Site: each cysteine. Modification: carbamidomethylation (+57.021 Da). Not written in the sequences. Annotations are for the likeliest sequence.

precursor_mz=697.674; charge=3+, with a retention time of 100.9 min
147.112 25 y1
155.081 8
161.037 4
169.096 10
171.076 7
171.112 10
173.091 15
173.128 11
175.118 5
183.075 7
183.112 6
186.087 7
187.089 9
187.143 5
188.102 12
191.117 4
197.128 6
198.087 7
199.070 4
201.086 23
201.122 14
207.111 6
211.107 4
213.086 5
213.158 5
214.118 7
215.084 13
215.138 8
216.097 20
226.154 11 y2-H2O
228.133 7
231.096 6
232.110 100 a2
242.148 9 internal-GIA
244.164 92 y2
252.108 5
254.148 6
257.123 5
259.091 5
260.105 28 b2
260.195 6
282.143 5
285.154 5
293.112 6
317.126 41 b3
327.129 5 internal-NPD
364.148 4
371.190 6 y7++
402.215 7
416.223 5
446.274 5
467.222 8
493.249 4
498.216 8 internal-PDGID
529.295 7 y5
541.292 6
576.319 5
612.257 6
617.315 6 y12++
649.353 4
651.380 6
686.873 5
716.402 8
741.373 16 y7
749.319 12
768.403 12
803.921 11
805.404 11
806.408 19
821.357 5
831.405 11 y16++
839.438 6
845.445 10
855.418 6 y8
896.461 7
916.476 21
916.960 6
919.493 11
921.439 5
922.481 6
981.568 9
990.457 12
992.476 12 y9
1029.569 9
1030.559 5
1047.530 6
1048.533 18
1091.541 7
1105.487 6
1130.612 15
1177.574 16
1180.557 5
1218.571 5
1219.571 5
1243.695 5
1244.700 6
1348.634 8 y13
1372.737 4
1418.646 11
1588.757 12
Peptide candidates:
1) CVGIAEIDGAIHNPDGIDPK (99%)
Modified residues: only the fixed ones; Calculated mass: 2090.0103 Da; Matched intensity: 37%; Backbone bonds with an ion: 11 of 19

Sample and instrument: The analysed material came from Sparus aurata. Recorded for this sample: material: skin mucus; treatment: hypoxia. Protease: trypsin. The peptides were measured on Q Exactive.